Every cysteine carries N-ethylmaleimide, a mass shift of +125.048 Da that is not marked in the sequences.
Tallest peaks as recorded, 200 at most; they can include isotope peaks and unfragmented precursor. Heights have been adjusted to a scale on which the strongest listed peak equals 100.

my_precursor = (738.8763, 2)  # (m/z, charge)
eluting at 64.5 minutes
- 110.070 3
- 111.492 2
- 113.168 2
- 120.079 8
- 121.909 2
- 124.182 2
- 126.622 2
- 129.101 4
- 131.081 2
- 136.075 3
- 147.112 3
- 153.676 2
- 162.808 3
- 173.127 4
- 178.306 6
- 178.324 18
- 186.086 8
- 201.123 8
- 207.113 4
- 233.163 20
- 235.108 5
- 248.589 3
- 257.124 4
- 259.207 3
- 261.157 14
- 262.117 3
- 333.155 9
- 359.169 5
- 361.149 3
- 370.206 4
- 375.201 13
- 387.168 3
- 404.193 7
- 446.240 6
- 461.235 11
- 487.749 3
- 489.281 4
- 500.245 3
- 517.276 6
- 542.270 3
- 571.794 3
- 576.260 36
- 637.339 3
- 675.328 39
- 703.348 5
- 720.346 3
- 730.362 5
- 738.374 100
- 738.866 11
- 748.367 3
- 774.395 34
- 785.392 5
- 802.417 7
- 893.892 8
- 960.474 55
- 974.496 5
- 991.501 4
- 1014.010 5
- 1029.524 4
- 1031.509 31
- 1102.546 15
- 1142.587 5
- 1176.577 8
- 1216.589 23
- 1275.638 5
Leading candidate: IFNAAWVVDGQEK
P(correct): 99%
Other candidates: -
PTMs: none
Elemental formula: C68H101N17O20
Theoretical neutral mass: 1475.7409 Da
Matched intensity: 59%
Bonds covered: 9 of 12
Neutral mass: 1475.738 Da
Fragment assignments: y(1) 147.112; y(4) 461.235; y(5) 576.260; y(6) 675.328; y(7) 774.395; y(8) 960.474; y(9) 1031.509; y(10) 1102.546; y(11) 1216.589; b(2) 261.157; b(3) 375.201; b(4) 446.240; b(5) 517.276; b(6) 703.348; b(7) 802.417; y(1)-H2O 129.101; b(5)-NH3 500.245; b(7)-NH3 785.392; a(2) 233.163; a(5) 489.281; precursor-NH3++ 730.362; int. NA 186.086; int. NAA 257.124; int. FN 262.117; int. FNA 333.155; int. FNAA 404.193; imm. F 120.079

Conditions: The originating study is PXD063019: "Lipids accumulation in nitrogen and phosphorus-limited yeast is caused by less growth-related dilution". The study's record names Yarrowia lipolytica and Rhodotorula toruloides. Recorded for this sample: strain: IFO0880; material: cells; method: label-free data-dependent acquisition, Orbitrap Fusion Lumos. Protein digestion was performed with trypsin. Fragmented by HCD.